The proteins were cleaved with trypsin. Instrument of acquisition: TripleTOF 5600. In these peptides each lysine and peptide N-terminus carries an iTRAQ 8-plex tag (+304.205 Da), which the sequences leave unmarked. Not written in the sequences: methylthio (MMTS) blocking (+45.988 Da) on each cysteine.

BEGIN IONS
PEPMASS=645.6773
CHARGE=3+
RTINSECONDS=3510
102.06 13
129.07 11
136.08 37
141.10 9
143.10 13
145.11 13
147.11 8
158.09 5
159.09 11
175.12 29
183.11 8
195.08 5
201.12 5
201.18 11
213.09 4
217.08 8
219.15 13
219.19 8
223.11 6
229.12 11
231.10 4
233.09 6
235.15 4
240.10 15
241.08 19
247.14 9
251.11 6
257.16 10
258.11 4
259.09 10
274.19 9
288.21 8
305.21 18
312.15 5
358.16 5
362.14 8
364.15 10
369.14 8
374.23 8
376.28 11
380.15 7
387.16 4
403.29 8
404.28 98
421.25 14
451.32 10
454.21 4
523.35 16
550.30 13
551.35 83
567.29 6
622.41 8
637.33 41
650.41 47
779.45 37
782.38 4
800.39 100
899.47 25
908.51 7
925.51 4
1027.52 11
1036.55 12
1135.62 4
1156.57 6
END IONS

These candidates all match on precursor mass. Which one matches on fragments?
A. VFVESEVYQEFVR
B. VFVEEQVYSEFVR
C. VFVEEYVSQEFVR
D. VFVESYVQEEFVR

Selected: B, VFVEEQVYSEFVR. The counts of b and y ions that match are 9 for A, 16 for B, 11 for C and 9 for D.

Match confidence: high, 99%
Fragment assignments:
800.39	y6
404.28	b1
551.35	b2
650.41	b3
637.33	y5
136.08	Imm-Y
779.45	b4
175.12	y1
899.47	y7
305.21	whole tag
523.35	a2
421.25	y3
219.15	int. FV-CO
102.06	Imm-E
550.30	y4
1036.55	b6
376.28	a1
1027.52	y8
259.09	int. EE
257.16	y2-NH3
247.14	int. FV
274.19	y2
217.08	int. SE
622.41	a3
362.14	int. YSE-H2O
380.15	int. YSE
908.51	b5
1156.57	y9
158.09	y1-NH3
782.38	y6-H2O
1135.62	b7
258.11	int. EQ